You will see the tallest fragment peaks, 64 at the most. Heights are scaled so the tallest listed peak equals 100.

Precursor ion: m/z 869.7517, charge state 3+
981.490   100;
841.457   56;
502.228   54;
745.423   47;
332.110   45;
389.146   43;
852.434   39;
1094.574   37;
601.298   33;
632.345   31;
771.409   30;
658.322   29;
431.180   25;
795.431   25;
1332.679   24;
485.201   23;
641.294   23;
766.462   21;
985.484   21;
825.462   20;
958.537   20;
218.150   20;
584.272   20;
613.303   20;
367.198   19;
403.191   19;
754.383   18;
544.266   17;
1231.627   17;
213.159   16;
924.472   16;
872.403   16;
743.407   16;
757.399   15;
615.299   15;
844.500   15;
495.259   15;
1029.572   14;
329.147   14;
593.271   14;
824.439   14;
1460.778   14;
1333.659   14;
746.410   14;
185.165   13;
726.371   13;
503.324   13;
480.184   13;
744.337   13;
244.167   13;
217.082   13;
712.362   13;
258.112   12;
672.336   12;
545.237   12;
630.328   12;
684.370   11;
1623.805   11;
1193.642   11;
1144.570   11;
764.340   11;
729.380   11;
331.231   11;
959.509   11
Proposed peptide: LNDDMVC[+57.0215]SVAGITSDANVLTNELR, 0.90
Calculated mass: 2606.2316 Da
Matched intensity: 10%
Bonds covered: 6 of 23
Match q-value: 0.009
Organism: Bombyx mori
Order not shown by the fragments: L1-I12, S14-D15, L19-R24
Annotated peaks: 745.423 (y6), 844.500 (y7), 958.537 (y8), 1029.572 (y9), 1231.627 (y11), 1332.679 (y12)

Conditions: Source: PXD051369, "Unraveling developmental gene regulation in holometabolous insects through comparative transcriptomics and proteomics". Taxon: Bombyx mori. Experimental condition: material: whole animal; time: egg, freshly laid (white); stage: egg. Peptides were generated by digestion with trypsin. These are HCD spectra acquired on Orbitrap Exploris 480.